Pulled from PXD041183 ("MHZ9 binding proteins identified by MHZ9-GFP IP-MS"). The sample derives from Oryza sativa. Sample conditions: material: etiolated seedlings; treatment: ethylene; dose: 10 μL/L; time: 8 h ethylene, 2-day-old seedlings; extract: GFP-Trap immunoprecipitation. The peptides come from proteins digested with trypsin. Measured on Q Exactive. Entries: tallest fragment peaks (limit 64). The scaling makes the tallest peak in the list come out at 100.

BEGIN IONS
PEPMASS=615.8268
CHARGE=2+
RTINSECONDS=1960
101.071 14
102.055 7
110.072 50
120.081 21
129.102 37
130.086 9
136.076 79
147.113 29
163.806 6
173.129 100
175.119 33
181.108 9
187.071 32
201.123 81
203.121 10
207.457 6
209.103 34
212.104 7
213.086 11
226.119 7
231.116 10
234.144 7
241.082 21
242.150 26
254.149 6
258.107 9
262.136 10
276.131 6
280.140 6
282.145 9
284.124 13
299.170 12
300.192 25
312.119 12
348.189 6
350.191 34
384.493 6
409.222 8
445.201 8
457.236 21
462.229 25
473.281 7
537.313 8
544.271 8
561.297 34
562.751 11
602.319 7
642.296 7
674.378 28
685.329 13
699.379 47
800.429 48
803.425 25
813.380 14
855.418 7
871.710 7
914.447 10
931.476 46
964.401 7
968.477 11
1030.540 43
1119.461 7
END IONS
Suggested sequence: TVVMTPEIGQR (prob. 0.99)
Modifications: none; Mass error: -3.9 ppm; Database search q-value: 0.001; Measured neutral mass: 1229.639 Da
Fragment annotation: 101.071 (imm. Q), 102.055 (imm. E), 173.129 (a2), 175.119 (y1), 201.123 (b2), 299.170 (internal IGQ), 300.192 (b3), 350.191 (y6 2+), 457.236 (y8-H2O 2+), 473.281 (y4), 602.319 (y5), 699.379 (y6), 800.429 (y7), 914.447 (y8-NH3), 931.476 (y8), 1030.540 (y9)